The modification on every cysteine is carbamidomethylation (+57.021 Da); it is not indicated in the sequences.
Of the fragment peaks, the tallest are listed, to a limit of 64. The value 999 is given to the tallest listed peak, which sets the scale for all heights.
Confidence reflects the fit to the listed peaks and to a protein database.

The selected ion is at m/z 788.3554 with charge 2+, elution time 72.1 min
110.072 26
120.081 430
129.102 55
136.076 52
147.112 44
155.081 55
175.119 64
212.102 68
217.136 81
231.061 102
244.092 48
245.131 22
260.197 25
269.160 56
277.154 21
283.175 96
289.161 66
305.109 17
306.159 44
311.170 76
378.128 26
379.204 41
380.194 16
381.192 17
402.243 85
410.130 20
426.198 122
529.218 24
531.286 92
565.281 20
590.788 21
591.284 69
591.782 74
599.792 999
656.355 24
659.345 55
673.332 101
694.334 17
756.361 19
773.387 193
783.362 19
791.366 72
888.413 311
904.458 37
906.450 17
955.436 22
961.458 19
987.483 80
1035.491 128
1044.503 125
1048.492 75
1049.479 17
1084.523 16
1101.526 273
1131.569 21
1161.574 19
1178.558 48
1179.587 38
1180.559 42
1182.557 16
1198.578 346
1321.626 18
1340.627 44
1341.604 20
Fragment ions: 120.081 [F immonium] | 155.081 [int. PG] | 175.119 [y1] | 212.102 [int. PGG] | 231.061 [b2] | 289.161 [y2] | 311.170 [int. PGGV] | 378.128 [b3] | 402.243 [y3] | 426.198 [int. PGGVD] | 531.286 [y4] | 590.788 [y11-H2O^2] | 591.284 [y11-NH3^2] | 591.782 [y11-NH3^2+i] | 599.792 [y11^2] | 659.345 [y5] | 673.332 [y12^2] | 756.361 [y6-NH3] | 773.387 [y6] | 888.413 [y7] | 987.483 [y8] | 1044.503 [y9] | 1101.526 [y10] | 1180.559 [y11-H2O] | 1198.578 [y11]
Putative peptide: DDFPGGVDNQELNR
Match probability: 0.99
Molecular formula: C65H98N20O26; Share of listed intensity explained: 73%; Bond coverage: 12 of 13; Protein: Chromodomain-helicase-DNA-binding protein 7 (CHD7, Q9P2D1); Taxon: Homo sapiens

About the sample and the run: Sample from Homo sapiens. The sample: strain: K562; treatment: none (nuclear proteome); extract: nuclear extract, FASP digest; method: label-free, SAX fractionation; fraction: SAX pH 6. The enzyme used for digestion was trypsin. Dissociation method: HCD.